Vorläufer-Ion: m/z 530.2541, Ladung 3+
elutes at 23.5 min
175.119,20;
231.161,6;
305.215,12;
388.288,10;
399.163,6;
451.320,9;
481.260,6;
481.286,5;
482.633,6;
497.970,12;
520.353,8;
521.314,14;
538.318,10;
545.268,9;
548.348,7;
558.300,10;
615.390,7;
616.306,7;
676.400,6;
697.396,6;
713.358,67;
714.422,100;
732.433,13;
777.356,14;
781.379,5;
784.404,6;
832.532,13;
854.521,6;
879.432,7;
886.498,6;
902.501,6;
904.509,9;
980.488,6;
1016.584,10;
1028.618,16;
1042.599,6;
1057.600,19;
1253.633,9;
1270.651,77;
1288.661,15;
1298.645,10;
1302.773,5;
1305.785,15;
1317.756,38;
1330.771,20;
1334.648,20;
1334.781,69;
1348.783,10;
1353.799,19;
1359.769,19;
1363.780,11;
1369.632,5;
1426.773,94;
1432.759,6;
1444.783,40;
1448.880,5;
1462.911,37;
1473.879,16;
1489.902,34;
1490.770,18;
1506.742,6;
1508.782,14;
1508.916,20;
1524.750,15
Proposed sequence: (+304.21)-RSPS(+79.97)PAAM(+15.99)SER (favoured, 75%) / (+304.21)-RSPSPAAM(+15.99)S(+79.97)ER (outside chance, 15%)
Protein: VCP nuclear cofactor family member 1 (Vcf1, A2A6P4)
Position in protein: 61-71
Organism: Mus musculus
Fragment ions under the best match:
y1 +R: 175.119
y7: 777.356
b1 2+ +(+304.21)-R: 231.161
b2 +S: 548.348
b6: 980.488
y5-CH4SO: 545.268
y6-CH4SO: 616.306
y7-CH4SO: 713.358
b4-H3PO4: 714.422
a2: 520.353
intact tag: 305.215

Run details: Species sampled: Mus musculus. The proteins underwent trypsin digestion. Spectra were acquired on Orbitrap Fusion Lumos.